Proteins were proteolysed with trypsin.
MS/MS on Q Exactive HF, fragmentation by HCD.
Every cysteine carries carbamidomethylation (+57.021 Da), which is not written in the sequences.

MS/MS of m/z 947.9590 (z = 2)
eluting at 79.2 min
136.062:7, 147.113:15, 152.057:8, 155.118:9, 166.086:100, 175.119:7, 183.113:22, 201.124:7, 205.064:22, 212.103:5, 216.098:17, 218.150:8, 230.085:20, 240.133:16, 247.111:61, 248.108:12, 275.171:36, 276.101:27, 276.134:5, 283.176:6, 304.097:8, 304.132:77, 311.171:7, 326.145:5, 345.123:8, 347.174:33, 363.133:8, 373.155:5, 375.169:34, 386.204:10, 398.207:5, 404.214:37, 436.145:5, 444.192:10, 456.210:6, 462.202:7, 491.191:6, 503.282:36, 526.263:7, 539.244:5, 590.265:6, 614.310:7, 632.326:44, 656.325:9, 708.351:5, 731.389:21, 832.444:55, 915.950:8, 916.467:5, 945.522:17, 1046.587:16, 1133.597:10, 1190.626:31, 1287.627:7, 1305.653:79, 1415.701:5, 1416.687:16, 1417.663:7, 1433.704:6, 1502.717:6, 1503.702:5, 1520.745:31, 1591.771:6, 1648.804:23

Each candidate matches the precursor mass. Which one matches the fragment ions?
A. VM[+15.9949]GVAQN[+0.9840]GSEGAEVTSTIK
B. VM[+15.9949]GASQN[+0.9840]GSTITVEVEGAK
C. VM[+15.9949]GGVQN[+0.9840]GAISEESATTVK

B
Matched b and y ions by option: 5 for A, 21 for B and 5 for C.

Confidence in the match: high, 99%
Peak labels:
147.11 → y1
218.15 → y2
275.17 → y3
404.21 → y4
503.28 → y5
632.33 → y6
731.39 → y7
832.44 → y8
945.52 → y9
1133.60 → y11
1190.63 → y12
1305.65 → y13
1433.70 → y14
1520.75 → y15
1591.77 → y16
1648.80 → y17
247.11 → b2
304.13 → b3
375.17 → b4
462.20 → b5
590.27 → b6
201.12 → y2-NH3
386.20 → y4-H2O
614.31 → y6-H2O
1415.70 → y14-H2O
1416.69 → y14-NH3
708.35 → y14-H2O(2+)
1503.70 → y15-NH3
183.11 → b2-CH4SO
240.13 → b3-CH4SO
311.17 → b4-CH4SO
398.21 → b5-CH4SO
444.19 → b5-H2O
526.26 → b6-CH4SO
347.17 → a4
205.06 → int. M[+15.9949]G
216.10 → int. SQ
276.10 → int. M[+15.9949]GA
363.13 → int. M[+15.9949]GAS